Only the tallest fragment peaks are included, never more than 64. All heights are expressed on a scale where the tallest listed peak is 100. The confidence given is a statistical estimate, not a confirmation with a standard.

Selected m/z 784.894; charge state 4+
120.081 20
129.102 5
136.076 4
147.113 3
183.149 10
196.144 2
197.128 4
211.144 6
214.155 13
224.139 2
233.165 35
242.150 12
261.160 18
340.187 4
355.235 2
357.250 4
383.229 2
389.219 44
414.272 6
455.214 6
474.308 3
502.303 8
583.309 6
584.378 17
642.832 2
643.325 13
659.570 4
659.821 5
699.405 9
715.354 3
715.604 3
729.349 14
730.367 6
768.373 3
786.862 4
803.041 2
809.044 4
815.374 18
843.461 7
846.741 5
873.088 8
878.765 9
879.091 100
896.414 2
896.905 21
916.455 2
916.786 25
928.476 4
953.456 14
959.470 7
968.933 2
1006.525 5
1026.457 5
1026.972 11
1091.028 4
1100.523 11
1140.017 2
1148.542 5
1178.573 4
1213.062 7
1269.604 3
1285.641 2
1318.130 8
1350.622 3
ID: FLQLPIEDKFLYGDGN(deam)GKGDNDN(deam)GLGPLK - high, 98%
Molecular formula: C141H214N34O47
Calculated mass: 3135.5401 Da
Share of listed intensity explained: 83%
Backbone bonds with an ion: 20 of 28
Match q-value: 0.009
From protein: SWI/SNF complex subunit SWI3 (SWI3, P32591)
Location: 565-593
Explained peaks:
147.11 y_1
357.25 y_3
414.27 y_4
584.38 y_6
699.41 y_7
928.48 y_9
1100.52 y_11
1285.64 y_13
643.33 y_13++
729.35 y_15++
786.86 y_16++
815.37 y_17++
896.91 y_18++
1026.97 y_20++
1091.03 y_21++
1148.54 y_22++
1213.06 y_23++
809.04 y_23+++
1269.60 y_24++
846.74 y_24+++
1318.13 y_25++
879.09 y_25+++
916.79 y_26+++
959.47 y_27+++
261.16 b_2
389.22 b_3
502.30 b_4
129.10 y_1-H2O
233.17 a_2
474.31 a_4
183.15 internal LP-CO
211.14 internal LP
214.16 internal LQ-CO
242.15 internal LQ
340.19 internal PIE
355.24 internal LQL
455.21 internal PIED
583.31 internal PIEDK
120.08 imm(F)
136.08 imm(Y)

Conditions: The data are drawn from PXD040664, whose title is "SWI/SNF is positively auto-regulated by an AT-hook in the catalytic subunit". Material from Saccharomyces cerevisiae was analysed. Recorded for this sample: material: purified SWI/SNF complex bound to nucleosomes; treatment: BS3 crosslinking; dose: 115 uM BS3; time: 2 h crosslinking. Proteins were cut into peptides with trypsin. Recorded with HCD fragmentation (instrument: LTQ Orbitrap Elite).